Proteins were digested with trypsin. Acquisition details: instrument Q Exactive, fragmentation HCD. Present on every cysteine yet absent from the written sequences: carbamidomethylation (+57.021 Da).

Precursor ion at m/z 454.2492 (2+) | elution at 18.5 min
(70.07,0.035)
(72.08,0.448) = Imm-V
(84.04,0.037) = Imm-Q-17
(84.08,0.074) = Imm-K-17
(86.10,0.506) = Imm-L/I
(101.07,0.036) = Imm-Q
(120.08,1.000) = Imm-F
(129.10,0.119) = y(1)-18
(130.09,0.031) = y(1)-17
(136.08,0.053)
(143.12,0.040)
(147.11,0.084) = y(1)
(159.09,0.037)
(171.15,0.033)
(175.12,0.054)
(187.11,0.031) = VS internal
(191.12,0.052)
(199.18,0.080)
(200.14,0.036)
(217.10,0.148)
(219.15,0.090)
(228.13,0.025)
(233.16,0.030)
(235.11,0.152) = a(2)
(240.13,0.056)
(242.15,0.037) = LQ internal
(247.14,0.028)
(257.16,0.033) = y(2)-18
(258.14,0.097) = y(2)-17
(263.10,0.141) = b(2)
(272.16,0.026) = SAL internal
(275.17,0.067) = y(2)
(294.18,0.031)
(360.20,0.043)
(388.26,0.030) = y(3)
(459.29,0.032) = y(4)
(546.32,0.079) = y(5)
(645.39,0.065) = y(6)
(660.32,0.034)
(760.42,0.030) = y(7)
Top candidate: FDVSALQK (prob. 0.99)
Explained intensity: 78%; Cleavages seen: 7 of 7; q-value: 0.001; Residues whose order the peaks leave open: none